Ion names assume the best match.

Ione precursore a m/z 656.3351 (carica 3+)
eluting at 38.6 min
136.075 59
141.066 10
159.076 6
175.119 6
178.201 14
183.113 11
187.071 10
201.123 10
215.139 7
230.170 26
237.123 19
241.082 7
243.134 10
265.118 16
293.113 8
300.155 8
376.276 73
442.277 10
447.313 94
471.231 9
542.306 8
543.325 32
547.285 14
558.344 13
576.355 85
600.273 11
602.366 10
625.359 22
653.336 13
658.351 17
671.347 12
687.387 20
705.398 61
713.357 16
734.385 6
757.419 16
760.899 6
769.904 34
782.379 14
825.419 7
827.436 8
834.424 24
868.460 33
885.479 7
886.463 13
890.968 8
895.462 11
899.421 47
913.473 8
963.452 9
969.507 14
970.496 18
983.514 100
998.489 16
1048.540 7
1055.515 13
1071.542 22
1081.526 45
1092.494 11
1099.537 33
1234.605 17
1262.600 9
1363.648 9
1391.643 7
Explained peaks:
* 376.276 = y1
* 447.313 = y2
* 576.355 = y3
* 705.398 = y4
* 868.460 = y5
* 969.507 = y6
* 734.385 = y10++
* 769.904 = y11++
* 834.424 = y12++
* 890.968 = y13++
* 187.071 = b2
* 300.155 = b3
* 899.421 = b8
* 998.489 = b9
* 1099.537 = b10
* 1262.600 = b11
* 1391.643 = b12
* 558.344 = y3-H2O
* 687.387 = y4-H2O
* 760.899 = y11-H2O++
* 825.419 = y12-H2O++
* 1081.526 = b10-H2O
* 159.076 = a2
* 970.496 = a9
* 1071.542 = a10
* 1234.605 = a11
* 1363.648 = a12
* 183.113 = internal VT-H2O
* 201.123 = internal VT
* 215.139 = internal LE-CO
* 237.123 = internal TY-CO
* 243.134 = internal LE
* 265.118 = internal TY
* 293.113 = internal YE
* 471.231 = internal AQRD
* 136.075 = imm. Y
* 230.170 = whole tag
Likeliest peptide: ADLEAQRDVTYEEAK[+229.1629], very strong, 99%
Matched intensity: 68%
Species: Mus musculus

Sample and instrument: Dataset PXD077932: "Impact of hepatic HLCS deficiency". Species sampled: Mus musculus. Experimental condition: run type: fraction series; material: liver; genotype: Hlcs floxed; time: 24 h fasted; tmt mix: eGFP-injected control and iCre-injected Hlcs liver knockout; fraction: 18. The sample was digested using trypsin. Instrument and fragmentation method: Orbitrap Fusion Lumos, HCD.